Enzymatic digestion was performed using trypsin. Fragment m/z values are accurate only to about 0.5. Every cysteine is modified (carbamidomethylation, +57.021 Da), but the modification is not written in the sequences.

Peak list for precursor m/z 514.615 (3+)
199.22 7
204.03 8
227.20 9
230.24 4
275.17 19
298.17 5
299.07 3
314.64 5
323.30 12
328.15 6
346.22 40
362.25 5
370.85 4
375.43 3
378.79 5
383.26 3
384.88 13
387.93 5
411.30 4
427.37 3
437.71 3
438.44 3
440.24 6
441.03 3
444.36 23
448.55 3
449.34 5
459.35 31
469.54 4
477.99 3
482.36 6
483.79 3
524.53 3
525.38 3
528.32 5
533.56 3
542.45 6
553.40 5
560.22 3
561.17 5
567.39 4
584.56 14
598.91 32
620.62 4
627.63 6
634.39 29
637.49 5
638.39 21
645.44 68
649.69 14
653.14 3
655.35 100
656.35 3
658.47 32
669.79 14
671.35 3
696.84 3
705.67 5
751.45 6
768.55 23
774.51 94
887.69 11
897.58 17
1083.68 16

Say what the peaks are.
a2 199.22, b2 227.20, y3 275.17, y6++ 323.30, y4 346.22, b8++ 384.88, y7++ 387.93, y8++ 444.36, b9++ 449.34, y5 459.35, b10++ 542.45, b6-NH3 567.39, b6 584.56, b11++ 598.91, b12++ 634.39, b7-NH3 638.39, y6 645.44, y13-H2O++ or y13-NH3++ 649.69, b7 655.35, b7 isotope 656.35, y13++ 658.47, b13++ 669.79, b8 768.55, y7 774.51, y8 887.69, b9 897.58, b10 1083.68

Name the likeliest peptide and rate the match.
LIGADNAIEWIAAGK
Estimated confidence: firm